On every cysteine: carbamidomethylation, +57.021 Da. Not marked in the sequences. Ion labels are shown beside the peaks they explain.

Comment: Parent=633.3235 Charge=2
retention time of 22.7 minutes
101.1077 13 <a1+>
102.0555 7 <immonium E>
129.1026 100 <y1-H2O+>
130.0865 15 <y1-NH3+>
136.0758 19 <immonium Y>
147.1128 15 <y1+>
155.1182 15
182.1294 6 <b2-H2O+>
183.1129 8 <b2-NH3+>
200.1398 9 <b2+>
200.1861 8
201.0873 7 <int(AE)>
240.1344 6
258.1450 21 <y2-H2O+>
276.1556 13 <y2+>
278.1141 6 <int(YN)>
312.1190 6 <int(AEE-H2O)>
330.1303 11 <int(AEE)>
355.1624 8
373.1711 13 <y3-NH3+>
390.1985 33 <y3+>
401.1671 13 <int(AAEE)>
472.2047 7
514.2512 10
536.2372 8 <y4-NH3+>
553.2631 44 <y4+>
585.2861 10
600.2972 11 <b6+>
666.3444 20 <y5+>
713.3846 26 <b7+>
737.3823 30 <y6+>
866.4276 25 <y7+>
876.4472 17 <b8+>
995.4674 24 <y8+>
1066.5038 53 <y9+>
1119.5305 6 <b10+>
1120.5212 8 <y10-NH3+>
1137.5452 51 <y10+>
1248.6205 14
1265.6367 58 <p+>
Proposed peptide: KAAEEALYNEK
Confidence: firm
Modifications: none
Explained intensity: 90%
Cleavages seen: 10 of 10
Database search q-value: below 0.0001

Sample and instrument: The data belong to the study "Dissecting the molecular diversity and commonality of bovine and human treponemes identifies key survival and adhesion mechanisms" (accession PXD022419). Experimental condition: organism: Treponema phagedenis; material: cell pellet. Digest: trypsin. Instrument | Q Exactive.